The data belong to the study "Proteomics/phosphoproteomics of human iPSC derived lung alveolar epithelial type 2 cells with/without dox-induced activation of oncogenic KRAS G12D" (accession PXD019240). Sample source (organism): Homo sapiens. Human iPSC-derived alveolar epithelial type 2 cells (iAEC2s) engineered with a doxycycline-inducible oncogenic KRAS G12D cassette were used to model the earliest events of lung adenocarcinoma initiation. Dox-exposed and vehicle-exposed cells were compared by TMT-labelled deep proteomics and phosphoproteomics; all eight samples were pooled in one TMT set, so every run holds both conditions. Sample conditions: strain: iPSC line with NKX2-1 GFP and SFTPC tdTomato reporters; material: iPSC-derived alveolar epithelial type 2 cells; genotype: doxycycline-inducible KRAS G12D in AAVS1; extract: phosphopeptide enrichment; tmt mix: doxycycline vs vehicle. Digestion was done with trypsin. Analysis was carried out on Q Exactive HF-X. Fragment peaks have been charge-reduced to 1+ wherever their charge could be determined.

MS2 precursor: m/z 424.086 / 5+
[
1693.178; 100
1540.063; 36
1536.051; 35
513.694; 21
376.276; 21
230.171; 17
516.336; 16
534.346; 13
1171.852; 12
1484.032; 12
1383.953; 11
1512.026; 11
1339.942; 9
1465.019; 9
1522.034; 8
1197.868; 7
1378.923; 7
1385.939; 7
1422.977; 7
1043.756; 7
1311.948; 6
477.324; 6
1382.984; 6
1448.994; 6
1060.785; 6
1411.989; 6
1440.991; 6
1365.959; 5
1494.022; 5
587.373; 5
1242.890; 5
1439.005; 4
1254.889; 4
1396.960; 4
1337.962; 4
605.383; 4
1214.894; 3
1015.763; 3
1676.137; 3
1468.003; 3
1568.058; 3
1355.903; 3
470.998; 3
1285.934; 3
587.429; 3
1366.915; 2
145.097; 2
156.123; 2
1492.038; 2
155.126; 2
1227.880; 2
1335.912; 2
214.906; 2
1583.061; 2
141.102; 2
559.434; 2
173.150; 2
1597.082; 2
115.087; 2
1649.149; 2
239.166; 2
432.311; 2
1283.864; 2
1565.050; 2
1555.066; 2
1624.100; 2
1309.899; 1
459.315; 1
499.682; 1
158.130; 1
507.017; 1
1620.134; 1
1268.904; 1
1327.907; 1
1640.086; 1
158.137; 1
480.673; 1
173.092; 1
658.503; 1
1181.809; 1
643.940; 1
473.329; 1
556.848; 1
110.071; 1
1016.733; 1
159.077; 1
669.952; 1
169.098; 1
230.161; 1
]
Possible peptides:
  K[+229.1629]VK[+229.1629]K[+229.1629]PATAAGTK[+229.1629] (good)
  [+229.1629]-KVK[+229.1629]K[+229.1629]PATAAGTK[+229.1629] (speculative)
PTMs: a TMT 6/10/11-plex tag on K1, a TMT 6/10/11-plex tag on K3, a TMT 6/10/11-plex tag on K4 and a TMT 6/10/11-plex tag on K12; Chemical formula: C85[13C]16H178N20[15N]4O23; Calculated monoisotopic mass: 2115.3915 Da; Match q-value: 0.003; Organism: Homo sapiens; Observed mass: 2115.394 Da; Residues the ladder does not order: K1-K4
Assigned peaks under the best match: {"y1+": 376.276, "y2+": 477.324, "y2++": 239.166, "y3+": 534.346, "y4+": 605.383, "b4+": 1171.852, "b5+": 1268.904, "b6+": 1339.942, "b7+": 1440.991, "b8+": 1512.026, "b9+": 1583.061, "b10+": 1640.086, "y2-H2O+": 459.315, "y2-H2O++": 230.161, "y3-H2O+": 516.336, "y4-H2O+": 587.373, "b7-H2O+": 1422.977, "b8-H2O+": 1494.022, "b9-H2O+": 1565.050, "a6+": 1311.948, "a8+": 1484.032, "a9+": 1555.066, "intact tag": 230.171}